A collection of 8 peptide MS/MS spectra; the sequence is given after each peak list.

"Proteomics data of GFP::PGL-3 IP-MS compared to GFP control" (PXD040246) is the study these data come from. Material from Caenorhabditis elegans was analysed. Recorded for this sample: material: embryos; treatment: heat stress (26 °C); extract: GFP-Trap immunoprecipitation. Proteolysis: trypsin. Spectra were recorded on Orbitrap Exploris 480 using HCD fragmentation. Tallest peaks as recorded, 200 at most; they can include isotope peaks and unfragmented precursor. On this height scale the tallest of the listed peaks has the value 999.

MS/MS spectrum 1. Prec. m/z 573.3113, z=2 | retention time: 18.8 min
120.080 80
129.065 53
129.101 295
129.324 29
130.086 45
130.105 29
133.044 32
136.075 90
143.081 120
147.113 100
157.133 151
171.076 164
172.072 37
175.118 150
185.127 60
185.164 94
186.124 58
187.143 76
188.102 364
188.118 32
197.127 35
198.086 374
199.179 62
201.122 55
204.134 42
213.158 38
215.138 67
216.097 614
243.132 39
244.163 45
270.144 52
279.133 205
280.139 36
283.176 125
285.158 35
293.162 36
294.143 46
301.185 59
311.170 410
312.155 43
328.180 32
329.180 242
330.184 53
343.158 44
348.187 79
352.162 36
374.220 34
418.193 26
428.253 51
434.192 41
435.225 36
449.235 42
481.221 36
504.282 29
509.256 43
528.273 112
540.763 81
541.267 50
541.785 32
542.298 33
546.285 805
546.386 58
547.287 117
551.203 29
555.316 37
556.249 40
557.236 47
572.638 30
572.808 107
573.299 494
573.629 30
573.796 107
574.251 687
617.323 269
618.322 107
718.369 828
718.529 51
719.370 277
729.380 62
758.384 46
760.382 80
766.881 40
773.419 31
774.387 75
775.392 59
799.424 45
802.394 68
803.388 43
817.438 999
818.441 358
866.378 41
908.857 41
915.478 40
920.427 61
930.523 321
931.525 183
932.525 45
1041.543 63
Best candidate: NTIVTAPTGSGK
Probability correct: 0.99
Theoretical neutral mass: 1144.6088 Da
From protein: Dicer-related helicase (drh-1, G5EDI8)
Peak annotations: [(147.113, "y1"), (204.134, "y2"), (348.187, "y4"), (449.235, "y5"), (546.285, "y6"), (617.323, "y7"), (718.369, "y8"), (817.438, "y9"), (930.523, "y10"), (216.097, "b2"), (329.180, "b3"), (428.253, "b4"), (129.101, "y1-18"), (130.086, "y1-17"), (186.124, "y2-18"), (528.273, "y6-18"), (799.424, "y9-18"), (198.086, "b2-18"), (311.170, "b3-18"), (312.155, "b3-17"), (188.102, "a2"), (301.185, "a3"), (185.164, "internal IV-28"), (187.143, "internal TI-28"), (197.127, "internal TI-18"), (201.122, "internal VT"), (213.158, "internal IV"), (215.138, "internal TI"), (270.144, "internal TAP"), (343.158, "internal PTGS"), (130.105, "y1-18 isotope"), (330.184, "b3 isotope"), (547.287, "y6 isotope"), (618.322, "y7 isotope"), (719.370, "y8 isotope"), (818.441, "y9 isotope"), (931.525, "y10 isotope"), (932.525, "y10 2nd isotope")]

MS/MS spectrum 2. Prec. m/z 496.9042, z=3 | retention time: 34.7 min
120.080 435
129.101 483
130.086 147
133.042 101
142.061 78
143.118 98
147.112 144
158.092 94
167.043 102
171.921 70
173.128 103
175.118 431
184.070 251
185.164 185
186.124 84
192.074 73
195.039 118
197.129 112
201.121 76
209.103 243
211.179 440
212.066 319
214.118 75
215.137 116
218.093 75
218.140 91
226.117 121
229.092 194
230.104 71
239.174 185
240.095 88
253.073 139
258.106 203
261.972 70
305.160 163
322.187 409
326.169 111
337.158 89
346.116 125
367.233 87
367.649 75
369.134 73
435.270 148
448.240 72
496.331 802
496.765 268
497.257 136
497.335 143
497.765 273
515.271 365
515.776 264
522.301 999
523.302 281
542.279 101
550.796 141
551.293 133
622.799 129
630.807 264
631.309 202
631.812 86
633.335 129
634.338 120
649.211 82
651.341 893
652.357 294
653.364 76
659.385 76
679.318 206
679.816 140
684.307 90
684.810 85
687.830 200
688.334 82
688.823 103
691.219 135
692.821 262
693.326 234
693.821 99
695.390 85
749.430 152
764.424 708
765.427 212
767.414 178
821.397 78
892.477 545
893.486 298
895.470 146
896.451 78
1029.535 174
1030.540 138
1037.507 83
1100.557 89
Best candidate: NNC(cam)AHQIESIFR
Probability correct: 0.99
Theoretical neutral mass: 1487.6939 Da
From protein: ATP-dependent RNA helicase DDX1 (CELE_Y55F3BR.1, Q9N341)
Peak annotations: [(175.118, "y1"), (322.187, "y2"), (435.270, "y3"), (218.140, "y3(2+)"), (522.301, "y4"), (651.341, "y5"), (764.424, "y6"), (892.477, "y7"), (1029.535, "y8"), (515.271, "y8(2+)"), (550.796, "y9(2+)"), (630.807, "y10(2+)"), (687.830, "y11(2+)"), (229.092, "b2"), (158.092, "y1-17"), (305.160, "y2-17"), (633.335, "y5-18"), (542.279, "y9-17(2+)"), (679.318, "y11-17(2+)"), (212.066, "b2-17"), (173.128, "internal SI-28"), (201.121, "internal SI"), (209.103, "internal AH"), (337.158, "internal AHQ"), (346.116, "internal NC(cam)A"), (369.134, "internal C(cam)AH"), (120.080, "immonium F"), (133.042, "immonium C(cam)"), (515.776, "y8(2+) isotope"), (523.302, "y4 isotope"), (551.293, "y9(2+) isotope"), (631.309, "y10(2+) isotope"), (631.812, "y10(2+) 2nd isotope"), (679.816, "y11-17(2+) isotope"), (688.334, "y11(2+) isotope"), (765.427, "y6 isotope"), (893.486, "y7 isotope"), (1030.540, "y8 isotope")]

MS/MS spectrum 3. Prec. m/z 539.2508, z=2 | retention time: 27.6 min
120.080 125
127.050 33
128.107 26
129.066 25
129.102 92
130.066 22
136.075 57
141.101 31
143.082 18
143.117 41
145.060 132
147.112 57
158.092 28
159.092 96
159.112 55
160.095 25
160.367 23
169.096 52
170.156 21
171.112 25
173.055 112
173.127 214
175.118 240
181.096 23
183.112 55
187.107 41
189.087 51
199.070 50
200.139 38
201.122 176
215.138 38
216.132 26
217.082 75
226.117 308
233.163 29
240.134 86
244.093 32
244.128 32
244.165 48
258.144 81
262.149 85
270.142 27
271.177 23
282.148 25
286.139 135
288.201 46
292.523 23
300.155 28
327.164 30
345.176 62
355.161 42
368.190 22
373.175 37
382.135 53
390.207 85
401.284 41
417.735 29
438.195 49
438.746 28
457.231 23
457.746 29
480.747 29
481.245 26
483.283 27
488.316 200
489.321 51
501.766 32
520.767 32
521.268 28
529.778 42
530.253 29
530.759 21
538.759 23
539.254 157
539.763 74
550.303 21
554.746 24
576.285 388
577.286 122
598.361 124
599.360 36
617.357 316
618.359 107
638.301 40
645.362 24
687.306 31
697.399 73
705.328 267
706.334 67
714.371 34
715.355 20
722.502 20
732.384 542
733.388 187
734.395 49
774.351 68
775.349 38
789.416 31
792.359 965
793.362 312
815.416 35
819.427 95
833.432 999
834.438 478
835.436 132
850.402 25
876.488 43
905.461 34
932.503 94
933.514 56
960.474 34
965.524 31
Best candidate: DGLSEWQSR
Probability correct: 0.99
Theoretical neutral mass: 1076.4887 Da
From protein: Peptidase M3A/M3B catalytic domain-containing protein (eelo-2, O62512)
Peak annotations: [(175.118, "y1"), (262.149, "y2"), (390.207, "y3"), (576.285, "y4"), (705.328, "y5"), (792.359, "y6"), (173.055, "b2"), (286.139, "b3"), (158.092, "y1-17"), (774.351, "y6-18"), (355.161, "b4-18"), (145.060, "a2"), (258.144, "a3"), (159.092, "immonium W"), (160.095, "immonium W isotope"), (577.286, "y4 isotope"), (706.334, "y5 isotope"), (775.349, "y6-18 isotope"), (793.362, "y6 isotope")]

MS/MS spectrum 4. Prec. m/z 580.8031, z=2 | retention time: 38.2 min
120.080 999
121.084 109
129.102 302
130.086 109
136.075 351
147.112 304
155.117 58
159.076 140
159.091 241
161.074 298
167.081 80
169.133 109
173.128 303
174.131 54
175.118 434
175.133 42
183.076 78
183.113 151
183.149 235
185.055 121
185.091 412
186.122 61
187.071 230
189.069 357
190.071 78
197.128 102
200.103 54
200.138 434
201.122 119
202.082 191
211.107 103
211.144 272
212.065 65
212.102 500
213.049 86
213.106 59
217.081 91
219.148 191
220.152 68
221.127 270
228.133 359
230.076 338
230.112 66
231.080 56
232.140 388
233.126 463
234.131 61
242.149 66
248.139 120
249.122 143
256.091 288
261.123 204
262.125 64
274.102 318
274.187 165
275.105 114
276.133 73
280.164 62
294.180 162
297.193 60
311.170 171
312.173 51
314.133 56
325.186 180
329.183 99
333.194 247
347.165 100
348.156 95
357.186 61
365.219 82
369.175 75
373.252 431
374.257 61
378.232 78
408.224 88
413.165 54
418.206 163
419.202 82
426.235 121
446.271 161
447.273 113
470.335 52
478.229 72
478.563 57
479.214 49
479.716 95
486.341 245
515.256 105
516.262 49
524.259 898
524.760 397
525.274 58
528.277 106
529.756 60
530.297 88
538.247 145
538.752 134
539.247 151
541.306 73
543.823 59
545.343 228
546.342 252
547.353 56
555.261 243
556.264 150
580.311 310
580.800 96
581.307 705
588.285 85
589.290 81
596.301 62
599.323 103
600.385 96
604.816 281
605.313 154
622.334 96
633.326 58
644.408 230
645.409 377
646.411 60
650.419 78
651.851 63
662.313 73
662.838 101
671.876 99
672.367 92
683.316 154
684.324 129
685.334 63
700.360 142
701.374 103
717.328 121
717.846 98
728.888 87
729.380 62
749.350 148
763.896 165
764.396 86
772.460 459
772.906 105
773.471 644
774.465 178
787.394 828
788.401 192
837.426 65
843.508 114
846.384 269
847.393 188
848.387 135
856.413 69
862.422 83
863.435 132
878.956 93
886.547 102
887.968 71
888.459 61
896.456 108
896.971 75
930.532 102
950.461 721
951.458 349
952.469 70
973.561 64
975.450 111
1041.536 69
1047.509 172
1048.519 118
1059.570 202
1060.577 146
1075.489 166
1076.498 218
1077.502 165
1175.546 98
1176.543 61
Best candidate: LPYSTAYAFK
Probability correct: 0.99
Theoretical neutral mass: 1159.5914 Da
From protein: Vacuolar protein sorting-associated protein 72 homolog (vps-72, Q93230)
Peak annotations: [(147.112, "y1"), (294.180, "y2"), (365.219, "y3"), (528.277, "y4"), (599.323, "y5"), (700.360, "y6"), (787.394, "y7"), (950.461, "y8"), (1047.509, "y9"), (524.259, "y9(2+)"), (211.144, "b2"), (633.326, "b6"), (129.102, "y1-18"), (130.086, "y1-17"), (515.256, "y9-18(2+)"), (183.149, "a2"), (580.800, "p(2+)"), (348.156, "internal PYS"), (120.080, "immonium F"), (136.075, "immonium Y"), (121.084, "immonium F isotope"), (524.760, "y9(2+) isotope"), (788.401, "y7 isotope"), (951.458, "y8 isotope"), (952.469, "y8 2nd isotope"), (1048.519, "y9 isotope")]

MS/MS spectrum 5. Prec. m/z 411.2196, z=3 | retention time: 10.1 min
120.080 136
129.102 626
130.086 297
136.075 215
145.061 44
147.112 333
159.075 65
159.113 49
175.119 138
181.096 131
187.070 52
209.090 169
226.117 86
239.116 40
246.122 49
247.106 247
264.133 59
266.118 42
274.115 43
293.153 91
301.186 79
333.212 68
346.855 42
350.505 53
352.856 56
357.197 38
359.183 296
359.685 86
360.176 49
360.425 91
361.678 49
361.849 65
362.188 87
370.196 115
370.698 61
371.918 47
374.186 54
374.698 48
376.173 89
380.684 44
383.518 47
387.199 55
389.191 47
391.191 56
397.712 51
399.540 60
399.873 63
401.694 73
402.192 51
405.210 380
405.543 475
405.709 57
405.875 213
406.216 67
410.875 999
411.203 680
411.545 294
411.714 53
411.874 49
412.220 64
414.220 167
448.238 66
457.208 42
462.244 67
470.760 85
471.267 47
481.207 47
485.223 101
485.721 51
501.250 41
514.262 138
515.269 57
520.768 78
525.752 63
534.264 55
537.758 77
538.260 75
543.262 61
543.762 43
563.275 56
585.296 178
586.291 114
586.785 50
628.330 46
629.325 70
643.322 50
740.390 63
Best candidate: QYLNKHDSVK
Probability correct: 0.99
Theoretical neutral mass: 1230.6357 Da
From protein: COP9/Signalosome and eIF3 complex-shared subunit 1 (cif-1, Q94261)
Peak annotations: [(147.112, "y1"), (333.212, "y3"), (448.238, "y4"), (585.296, "y5"), (293.153, "y5(2+)"), (357.197, "y6(2+)"), (414.220, "y7(2+)"), (470.760, "y8(2+)"), (405.210, "b3"), (543.262, "b9(2+)"), (129.102, "y1-18"), (130.086, "y1-17"), (462.244, "y8-17(2+)"), (274.115, "b2-18"), (387.199, "b3-18"), (501.250, "b4-18"), (485.223, "b8-17(2+)"), (534.264, "b9-18(2+)"), (264.133, "a2"), (405.543, "p-17(3+)"), (136.075, "immonium Y"), (405.875, "p-17(3+) isotope"), (485.721, "b8-17(2+) isotope"), (543.762, "b9(2+) isotope")]

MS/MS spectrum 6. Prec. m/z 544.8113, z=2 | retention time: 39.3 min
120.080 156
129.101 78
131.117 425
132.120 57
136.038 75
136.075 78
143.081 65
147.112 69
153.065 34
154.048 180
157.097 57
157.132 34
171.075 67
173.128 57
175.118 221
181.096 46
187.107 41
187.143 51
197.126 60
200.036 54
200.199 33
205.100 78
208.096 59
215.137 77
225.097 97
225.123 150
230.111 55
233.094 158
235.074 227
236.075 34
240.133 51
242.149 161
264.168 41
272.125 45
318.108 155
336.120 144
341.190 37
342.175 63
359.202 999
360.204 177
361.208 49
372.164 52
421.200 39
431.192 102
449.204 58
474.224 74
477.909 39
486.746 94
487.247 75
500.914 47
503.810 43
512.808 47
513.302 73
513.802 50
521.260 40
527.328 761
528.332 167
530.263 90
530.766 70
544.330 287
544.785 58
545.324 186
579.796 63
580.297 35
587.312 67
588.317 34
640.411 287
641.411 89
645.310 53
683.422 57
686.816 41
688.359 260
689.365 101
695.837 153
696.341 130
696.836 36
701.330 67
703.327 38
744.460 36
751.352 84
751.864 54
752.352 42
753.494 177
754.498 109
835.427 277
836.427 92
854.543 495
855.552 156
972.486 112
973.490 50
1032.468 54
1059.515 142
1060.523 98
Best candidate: SM(ox)TLLPAAIR
Probability correct: 0.99
Theoretical neutral mass: 1087.6060 Da
From protein: E3 ubiquitin-protein ligase listerin (Y54E10A.11, Q65XX2)
Peak annotations: [(175.118, "y1"), (527.328, "y5"), (264.168, "y5(2+)"), (640.411, "y6"), (753.494, "y7"), (854.543, "y8"), (235.074, "b2"), (336.120, "b3"), (449.204, "b4"), (171.075, "b2-64"), (272.125, "b3-64"), (318.108, "b3-18"), (431.192, "b4-18"), (512.808, "p-64(2+)"), (240.133, "internal PAA"), (236.075, "b2 isotope"), (528.332, "y5 isotope"), (641.411, "y6 isotope"), (754.498, "y7 isotope"), (855.552, "y8 isotope")]

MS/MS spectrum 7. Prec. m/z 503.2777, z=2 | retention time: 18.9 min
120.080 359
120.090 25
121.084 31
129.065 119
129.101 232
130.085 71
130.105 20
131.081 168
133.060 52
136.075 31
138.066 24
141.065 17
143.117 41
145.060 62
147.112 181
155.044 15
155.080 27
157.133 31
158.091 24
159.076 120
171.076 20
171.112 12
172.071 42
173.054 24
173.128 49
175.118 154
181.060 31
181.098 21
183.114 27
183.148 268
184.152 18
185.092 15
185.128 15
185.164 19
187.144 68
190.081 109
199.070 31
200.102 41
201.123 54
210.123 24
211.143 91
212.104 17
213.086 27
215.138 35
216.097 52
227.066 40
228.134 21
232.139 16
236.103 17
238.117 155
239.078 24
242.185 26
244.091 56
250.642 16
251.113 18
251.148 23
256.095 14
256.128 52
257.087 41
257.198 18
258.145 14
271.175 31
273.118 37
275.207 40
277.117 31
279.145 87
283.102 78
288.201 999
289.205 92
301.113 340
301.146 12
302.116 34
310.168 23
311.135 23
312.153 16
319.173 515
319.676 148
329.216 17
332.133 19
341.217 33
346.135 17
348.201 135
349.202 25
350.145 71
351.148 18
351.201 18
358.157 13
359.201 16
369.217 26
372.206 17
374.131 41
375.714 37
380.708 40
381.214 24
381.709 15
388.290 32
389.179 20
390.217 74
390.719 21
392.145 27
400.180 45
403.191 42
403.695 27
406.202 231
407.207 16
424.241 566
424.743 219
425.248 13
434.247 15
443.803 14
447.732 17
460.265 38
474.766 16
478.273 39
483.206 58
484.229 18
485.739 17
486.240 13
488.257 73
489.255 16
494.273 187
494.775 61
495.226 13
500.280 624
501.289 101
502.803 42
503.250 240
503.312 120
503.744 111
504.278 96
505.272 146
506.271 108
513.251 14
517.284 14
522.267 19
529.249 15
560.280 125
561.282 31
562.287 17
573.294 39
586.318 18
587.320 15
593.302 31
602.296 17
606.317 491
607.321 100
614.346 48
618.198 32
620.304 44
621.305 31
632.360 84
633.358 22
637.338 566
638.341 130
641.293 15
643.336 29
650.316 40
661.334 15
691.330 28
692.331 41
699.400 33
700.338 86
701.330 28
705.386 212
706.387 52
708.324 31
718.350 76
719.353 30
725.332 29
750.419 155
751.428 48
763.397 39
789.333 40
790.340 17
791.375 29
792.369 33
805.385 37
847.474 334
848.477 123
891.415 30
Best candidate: GTPIHPDIR
Probability correct: 0.99
Theoretical neutral mass: 1004.5403 Da
From protein: Puromycin-sensitive aminopeptidase (pam-1, Q4TT88)
Peak annotations: [(175.118, "y1"), (288.201, "y2"), (500.280, "y4"), (250.642, "y4(2+)"), (637.338, "y5"), (319.173, "y5(2+)"), (750.419, "y6"), (375.714, "y6(2+)"), (847.474, "y7"), (424.241, "y7(2+)"), (474.766, "y8(2+)"), (159.076, "b2"), (256.128, "b3"), (718.350, "b7"), (158.091, "y1-17"), (271.175, "y2-17"), (310.168, "y5-18(2+)"), (141.065, "b2-18"), (238.117, "b3-18"), (351.201, "b4-18"), (488.257, "b5-18"), (700.338, "b7-18"), (131.081, "a2"), (228.134, "a3"), (494.273, "p-18(2+)"), (183.148, "internal PI-28"), (185.092, "internal PD-28"), (211.143, "internal PI"), (213.086, "internal PD"), (251.148, "internal IH"), (348.201, "internal PIH"), (350.145, "internal HPD"), (560.280, "internal PIHPD"), (184.152, "internal PI-28 isotope"), (289.205, "y2 isotope"), (319.676, "y5(2+) isotope"), (349.202, "internal PIH isotope"), (351.148, "internal HPD isotope"), (424.743, "y7(2+) isotope"), (425.248, "y7(2+) 2nd isotope"), (494.775, "p-18(2+) isotope"), (561.282, "internal PIHPD isotope"), (562.287, "internal PIHPD 2nd isotope"), (638.341, "y5 isotope"), (719.353, "b7 isotope"), (751.428, "y6 isotope"), (848.477, "y7 isotope")]

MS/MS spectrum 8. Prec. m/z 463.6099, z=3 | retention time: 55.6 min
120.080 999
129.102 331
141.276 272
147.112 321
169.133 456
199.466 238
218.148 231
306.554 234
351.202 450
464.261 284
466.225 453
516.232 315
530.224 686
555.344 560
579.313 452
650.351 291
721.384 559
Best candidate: KIAELLAAIDGFK
Probability correct: 0.99
Theoretical neutral mass: 1387.8075 Da
From protein: DNA mismatch repair protein (msh-6, Q9N3T8)
Peak annotations: [(147.112, "y1"), (351.202, "y3"), (466.225, "y4"), (579.313, "y5"), (650.351, "y6"), (721.384, "y7"), (555.344, "b5"), (129.102, "y1-18"), (120.080, "immonium F")]